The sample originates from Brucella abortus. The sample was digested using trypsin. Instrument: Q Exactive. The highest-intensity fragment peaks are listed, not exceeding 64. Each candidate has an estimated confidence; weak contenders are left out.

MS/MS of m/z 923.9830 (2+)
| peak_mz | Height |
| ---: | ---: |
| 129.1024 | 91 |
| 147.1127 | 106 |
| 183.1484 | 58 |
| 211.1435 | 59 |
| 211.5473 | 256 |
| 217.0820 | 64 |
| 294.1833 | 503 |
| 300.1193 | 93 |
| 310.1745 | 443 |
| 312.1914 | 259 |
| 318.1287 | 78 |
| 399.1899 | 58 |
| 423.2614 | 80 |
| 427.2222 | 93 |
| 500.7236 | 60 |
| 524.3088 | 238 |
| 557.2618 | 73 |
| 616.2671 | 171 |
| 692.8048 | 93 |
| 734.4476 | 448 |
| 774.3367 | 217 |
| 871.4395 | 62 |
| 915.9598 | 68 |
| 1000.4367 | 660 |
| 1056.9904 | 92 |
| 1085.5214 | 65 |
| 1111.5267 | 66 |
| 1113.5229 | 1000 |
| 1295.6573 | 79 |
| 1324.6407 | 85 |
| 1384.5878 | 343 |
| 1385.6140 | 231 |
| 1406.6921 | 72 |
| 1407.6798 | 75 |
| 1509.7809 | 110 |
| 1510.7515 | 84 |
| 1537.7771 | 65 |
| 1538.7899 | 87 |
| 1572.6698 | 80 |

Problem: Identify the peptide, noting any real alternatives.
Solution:
  RQSEDSAPEIPITIYK (0.99)

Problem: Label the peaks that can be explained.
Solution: 147.1127 = y(1), 310.1745 = y(2), 423.2614 = y(3), 524.3088 = y(4), 734.4476 = y(6), 616.2671 = b(5), 774.3367 = b(7), 1000.4367 = b(9), 500.7236 = b(9)(2+), 1113.5229 = b(10), 557.2618 = b(10)(2+), 1537.7771 = b(14), 129.1024 = y(1)-H2O, 1406.6921 = b(13)-H2O, 1407.6798 = b(13)-NH3, 1085.5214 = a(10), 183.1484 = IP-CO internal, 211.1435 = IP internal, 217.0820 = SE internal, 294.1833 = PIT-H2O internal, 312.1914 = PIT internal, 1538.7899 = b(14) M+1

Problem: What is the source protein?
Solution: Metallo-beta-lactamase family protein (BruAb1_0831, Q57DT6), residues 112 to 127.

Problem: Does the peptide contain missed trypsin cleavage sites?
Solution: The chain stayed uncut after R1, which makes 1.

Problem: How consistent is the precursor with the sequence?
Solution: The mass error is +2.3 ppm, as the calculated m/z is 923.9809.